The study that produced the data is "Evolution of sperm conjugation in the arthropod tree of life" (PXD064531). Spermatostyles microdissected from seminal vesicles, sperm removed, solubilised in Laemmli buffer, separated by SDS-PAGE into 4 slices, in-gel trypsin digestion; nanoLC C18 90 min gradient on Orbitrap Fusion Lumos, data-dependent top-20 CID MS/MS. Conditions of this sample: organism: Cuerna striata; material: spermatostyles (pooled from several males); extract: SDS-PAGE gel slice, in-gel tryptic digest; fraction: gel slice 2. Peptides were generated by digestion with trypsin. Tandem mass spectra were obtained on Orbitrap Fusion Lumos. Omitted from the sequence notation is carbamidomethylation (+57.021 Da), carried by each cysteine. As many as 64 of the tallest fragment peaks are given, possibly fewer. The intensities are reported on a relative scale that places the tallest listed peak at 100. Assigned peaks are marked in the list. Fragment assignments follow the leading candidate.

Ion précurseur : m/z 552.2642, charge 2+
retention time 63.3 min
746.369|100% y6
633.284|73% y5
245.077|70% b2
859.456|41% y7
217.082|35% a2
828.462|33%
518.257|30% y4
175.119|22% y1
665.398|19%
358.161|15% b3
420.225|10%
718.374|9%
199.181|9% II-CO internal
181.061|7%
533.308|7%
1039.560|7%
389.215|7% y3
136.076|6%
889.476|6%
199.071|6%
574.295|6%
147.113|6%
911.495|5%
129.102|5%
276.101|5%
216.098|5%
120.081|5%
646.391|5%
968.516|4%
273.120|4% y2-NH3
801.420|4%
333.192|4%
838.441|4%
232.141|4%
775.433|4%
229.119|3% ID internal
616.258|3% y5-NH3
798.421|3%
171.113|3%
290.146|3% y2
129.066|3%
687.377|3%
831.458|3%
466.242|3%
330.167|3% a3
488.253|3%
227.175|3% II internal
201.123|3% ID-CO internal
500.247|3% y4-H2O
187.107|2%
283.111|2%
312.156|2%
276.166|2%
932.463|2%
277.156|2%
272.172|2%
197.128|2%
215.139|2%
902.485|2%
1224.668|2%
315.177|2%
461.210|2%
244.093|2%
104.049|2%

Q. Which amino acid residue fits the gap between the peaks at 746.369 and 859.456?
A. The spacing comes out at 113.087. That corresponds to leucine or isoleucine (L/I), residue mass 113.084.

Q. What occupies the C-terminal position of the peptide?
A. R, that is, arginine.

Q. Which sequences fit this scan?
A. {"DEIIDEVDR": "confident, 99%"}
Looks chimeric with: TNNEIISWK (2+), giving y1 147.11, b2 216.10, y2 333.19, y3 420.23, y4 533.31, y5 646.39, y6 775.43, y7 889.48